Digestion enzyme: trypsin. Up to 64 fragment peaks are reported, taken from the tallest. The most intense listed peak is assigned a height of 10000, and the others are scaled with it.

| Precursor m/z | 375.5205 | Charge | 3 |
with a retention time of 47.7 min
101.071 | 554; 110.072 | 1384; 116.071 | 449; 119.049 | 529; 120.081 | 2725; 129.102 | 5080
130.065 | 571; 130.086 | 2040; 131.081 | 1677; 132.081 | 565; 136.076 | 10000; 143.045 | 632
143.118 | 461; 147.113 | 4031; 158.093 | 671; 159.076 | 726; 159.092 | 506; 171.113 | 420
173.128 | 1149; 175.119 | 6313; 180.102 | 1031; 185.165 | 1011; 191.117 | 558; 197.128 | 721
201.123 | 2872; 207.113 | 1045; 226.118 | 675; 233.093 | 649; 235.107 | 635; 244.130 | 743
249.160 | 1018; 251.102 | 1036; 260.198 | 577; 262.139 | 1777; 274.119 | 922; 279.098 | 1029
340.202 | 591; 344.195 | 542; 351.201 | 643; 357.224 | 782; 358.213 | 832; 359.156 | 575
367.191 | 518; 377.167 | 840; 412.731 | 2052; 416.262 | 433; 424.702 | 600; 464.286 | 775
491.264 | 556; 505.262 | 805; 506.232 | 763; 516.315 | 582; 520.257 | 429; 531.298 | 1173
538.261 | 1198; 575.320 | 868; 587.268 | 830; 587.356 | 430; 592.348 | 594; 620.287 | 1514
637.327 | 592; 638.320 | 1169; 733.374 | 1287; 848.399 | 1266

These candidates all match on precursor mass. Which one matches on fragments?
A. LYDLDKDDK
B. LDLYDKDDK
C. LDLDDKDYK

LYDLDKDDK (A).

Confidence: almost certain, 99%
Assigned peaks: imm Y = 136.076, y1-H2O = 129.102, y1 = 147.113, y1-NH3 = 130.086, y2 = 262.139, b5 = 620.287, y6 = 733.374, y7 = 848.399, a2 = 249.160, y3 = 377.167, b4 = 505.262, y8++ = 506.232, y2-H2O = 244.130, y7++ = 424.702, y3-H2O = 359.156, y6++ = 367.191